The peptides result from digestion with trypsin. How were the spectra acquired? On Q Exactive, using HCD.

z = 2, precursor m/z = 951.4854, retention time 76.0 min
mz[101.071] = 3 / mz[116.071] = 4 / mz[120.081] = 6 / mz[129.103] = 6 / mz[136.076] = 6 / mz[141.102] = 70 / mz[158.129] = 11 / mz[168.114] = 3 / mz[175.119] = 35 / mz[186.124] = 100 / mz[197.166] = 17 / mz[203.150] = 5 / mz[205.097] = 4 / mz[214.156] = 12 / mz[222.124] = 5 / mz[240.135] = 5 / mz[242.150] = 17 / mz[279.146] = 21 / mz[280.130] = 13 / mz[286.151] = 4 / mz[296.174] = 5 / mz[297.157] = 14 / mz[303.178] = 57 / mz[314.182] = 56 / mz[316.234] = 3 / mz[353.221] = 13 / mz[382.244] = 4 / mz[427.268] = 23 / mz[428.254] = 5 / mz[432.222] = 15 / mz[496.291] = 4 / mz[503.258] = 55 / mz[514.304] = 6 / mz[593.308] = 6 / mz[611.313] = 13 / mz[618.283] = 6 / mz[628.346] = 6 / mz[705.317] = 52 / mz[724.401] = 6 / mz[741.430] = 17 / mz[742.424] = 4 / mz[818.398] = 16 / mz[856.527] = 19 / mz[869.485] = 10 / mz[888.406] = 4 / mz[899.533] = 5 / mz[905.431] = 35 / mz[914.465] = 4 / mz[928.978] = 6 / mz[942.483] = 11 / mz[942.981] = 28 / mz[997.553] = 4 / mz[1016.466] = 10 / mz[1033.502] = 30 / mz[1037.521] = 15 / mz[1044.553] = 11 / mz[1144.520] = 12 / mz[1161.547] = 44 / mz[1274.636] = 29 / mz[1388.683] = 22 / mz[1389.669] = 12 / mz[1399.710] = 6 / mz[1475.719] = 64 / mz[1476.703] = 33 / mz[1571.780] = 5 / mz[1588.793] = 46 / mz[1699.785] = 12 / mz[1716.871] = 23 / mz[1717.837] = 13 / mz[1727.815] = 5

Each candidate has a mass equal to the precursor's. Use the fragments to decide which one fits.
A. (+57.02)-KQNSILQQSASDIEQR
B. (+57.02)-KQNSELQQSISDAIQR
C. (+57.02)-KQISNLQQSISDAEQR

Option C: (+57.02)-KQISNLQQSISDAEQR.

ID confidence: 90%
Fragment matches:
- Q immonium, 101.071
- a_1+, 158.129
- y_1+, 175.119
- b_1+, 186.124
- internal QI-CO, 214.156
- internal QI, 242.150
- y_2-NH3+, 286.151
- b_2-H2O+, 296.174
- b_2-NH3+, 297.157
- y_2+, 303.178
- b_2+, 314.182
- b_3+, 427.268
- internal ISNL, 428.254
- y_3+, 432.222
- b_4-H2O+, 496.291
- y_4+, 503.258
- b_4+, 514.304
- b_5-NH3+, 611.313
- y_5+, 618.283
- b_5+, 628.346
- y_6+, 705.317
- b_6-NH3+, 724.401
- b_6+, 741.430
- y_7+, 818.398
- b_7+, 869.485
- y_8-NH3+, 888.406
- y_8+, 905.431
- precursor-H2O++, 942.483
- precursor-NH3++, 942.981
- b_8+, 997.553
- y_9-NH3+, 1016.466
- y_9+, 1033.502
- y_10-NH3+, 1144.520
- y_10+, 1161.547
- y_11+, 1274.636
- y_12+, 1388.683
- b_12+, 1399.710
- y_13+, 1475.719
- y_14-NH3+, 1571.780
- y_14+, 1588.793
- y_15+, 1716.871